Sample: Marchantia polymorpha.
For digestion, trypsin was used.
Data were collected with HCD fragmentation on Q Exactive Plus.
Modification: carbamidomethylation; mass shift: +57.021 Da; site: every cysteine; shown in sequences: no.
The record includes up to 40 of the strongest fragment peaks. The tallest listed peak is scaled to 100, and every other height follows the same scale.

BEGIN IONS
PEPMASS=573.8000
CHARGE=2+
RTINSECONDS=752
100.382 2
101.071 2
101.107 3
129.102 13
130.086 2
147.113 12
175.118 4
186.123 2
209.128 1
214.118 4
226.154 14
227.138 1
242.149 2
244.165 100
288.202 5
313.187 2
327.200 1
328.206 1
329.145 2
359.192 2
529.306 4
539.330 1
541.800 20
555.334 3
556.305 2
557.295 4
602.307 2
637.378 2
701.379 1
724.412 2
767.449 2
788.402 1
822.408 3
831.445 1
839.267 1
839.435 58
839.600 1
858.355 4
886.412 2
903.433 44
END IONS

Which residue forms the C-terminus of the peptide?
Lysine (K).

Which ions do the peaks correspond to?
101.071 = Imm-Q; 101.107 = Imm-K; 129.102 = y1-H2O; 130.086 = y1-NH3; 147.113 = y1; 226.154 = y2-H2O; 227.138 = y2-NH3; 244.165 = y2; 327.200 = int. QVV; 359.192 = y3; 541.800 = precursor-CH4SO^2+; 602.307 = b5; 637.378 = b6-CH4SO; 701.379 = b6; 724.412 = b7-CH4SO; 788.402 = b7; 839.435 = b8-CH4SO; 886.412 = b8-NH3; 903.433 = b8

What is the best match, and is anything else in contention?
1. RM[Oxidation]AQVVSDPK (secure)

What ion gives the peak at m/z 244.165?
m/z 244.165, ion y2, the last 2 residues (PK), charge 1+.